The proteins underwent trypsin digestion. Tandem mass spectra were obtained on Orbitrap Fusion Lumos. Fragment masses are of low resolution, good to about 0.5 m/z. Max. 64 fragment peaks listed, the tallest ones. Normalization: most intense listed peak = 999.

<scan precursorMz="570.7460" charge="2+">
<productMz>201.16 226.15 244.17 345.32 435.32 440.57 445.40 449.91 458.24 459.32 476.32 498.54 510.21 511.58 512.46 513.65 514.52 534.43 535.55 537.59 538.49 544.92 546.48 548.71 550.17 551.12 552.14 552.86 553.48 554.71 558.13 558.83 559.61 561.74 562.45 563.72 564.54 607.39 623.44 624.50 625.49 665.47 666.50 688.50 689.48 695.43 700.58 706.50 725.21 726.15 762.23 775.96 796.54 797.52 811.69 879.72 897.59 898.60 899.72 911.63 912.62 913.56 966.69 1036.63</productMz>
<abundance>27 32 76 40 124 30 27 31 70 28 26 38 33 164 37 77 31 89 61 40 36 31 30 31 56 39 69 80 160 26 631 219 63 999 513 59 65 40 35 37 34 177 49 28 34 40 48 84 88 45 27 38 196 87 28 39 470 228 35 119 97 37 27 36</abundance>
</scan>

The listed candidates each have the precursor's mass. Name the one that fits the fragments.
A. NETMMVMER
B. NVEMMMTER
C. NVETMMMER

Choice A (NETMMVMER). The number of matched b and y ions is 12 for A, 2 for B and 4 for C.

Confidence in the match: 99%
Fragment ions:
- b2-H2O, 226.15
- b2, 244.17
- b3, 345.32
- y3, 435.32
- b4-H2O, 458.24
- b4, 476.32
- y4, 534.43
- precursor-H2O++, 561.74
- b5, 607.39
- y5, 665.47
- y5 M+1, 666.50
- b6-H2O, 688.50
- b6-NH3, 689.48
- b6, 706.50
- y6, 796.54
- y6 M+1, 797.52
- y7, 897.59
- y7 M+1, 898.60